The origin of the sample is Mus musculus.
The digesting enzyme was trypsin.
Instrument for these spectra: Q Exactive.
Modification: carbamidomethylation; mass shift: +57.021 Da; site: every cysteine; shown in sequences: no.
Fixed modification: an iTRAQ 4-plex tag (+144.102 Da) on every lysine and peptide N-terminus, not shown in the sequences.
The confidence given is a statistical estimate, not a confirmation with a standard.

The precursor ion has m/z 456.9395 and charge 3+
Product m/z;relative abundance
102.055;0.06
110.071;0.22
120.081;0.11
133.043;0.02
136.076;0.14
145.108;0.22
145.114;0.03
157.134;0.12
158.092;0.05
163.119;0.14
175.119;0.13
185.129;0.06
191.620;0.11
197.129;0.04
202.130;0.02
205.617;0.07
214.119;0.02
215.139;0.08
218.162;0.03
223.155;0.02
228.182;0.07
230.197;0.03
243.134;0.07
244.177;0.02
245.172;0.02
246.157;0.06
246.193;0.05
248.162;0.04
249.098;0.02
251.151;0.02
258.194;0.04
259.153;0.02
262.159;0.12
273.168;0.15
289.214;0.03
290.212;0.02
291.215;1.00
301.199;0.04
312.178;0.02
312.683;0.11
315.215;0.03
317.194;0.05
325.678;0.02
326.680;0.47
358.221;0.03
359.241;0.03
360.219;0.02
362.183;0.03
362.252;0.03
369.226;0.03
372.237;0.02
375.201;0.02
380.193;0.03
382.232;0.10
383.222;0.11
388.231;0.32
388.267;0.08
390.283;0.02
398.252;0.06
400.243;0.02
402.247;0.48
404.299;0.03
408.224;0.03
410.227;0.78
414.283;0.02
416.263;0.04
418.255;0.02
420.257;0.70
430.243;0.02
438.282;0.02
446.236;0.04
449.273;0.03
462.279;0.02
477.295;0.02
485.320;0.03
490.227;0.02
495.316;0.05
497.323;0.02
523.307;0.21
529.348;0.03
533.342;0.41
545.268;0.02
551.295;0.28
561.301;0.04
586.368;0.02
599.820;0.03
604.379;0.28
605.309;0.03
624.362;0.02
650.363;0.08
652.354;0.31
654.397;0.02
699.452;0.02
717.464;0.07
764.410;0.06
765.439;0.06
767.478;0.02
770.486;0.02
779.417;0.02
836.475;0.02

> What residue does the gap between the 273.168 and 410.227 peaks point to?
gap=137.059; residue=histidine (H); residue mass=137.059

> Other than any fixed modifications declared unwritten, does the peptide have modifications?
No, nothing to report.

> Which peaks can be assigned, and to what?
y1 +K at 291.215; y2 +E at 420.257; y3 +L at 533.342; y4 +A at 604.379; y5 +L at 717.464; b1 +Q at 273.168; b2 +H at 410.227; b2^2 at 205.617; b3 +I at 523.307; b3^2 at 262.159; b4 +E at 652.354; b4^2 at 326.680; b5 +L at 765.439; b5^2 at 383.222; b6 +A at 836.475; y2-18 at 402.247; y4-18 at 586.368; y5-18 at 699.452; a1 at 245.172; a2 at 382.232; a3 at 495.316; a4 at 624.362; internal LA-28 at 157.134; internal LA at 185.129; internal IE-28 at 215.139; internal HI-28 at 223.155; internal IE at 243.134; internal HI at 251.151; internal HIE-18 at 362.183; internal HIE at 380.193; E immonium at 102.055; H immonium at 110.071; intact tag at 145.108

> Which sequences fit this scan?
QHIELALEK
Est. probability: 0.99

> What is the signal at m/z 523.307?
m/z 523.307 represents b3, namely the first 3 residues (QHI), charge 1+.

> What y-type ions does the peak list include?
y1, y2, y3, y4 and y5.

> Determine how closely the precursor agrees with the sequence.
-3.6 ppm, based on a calculated m/z of 456.9412.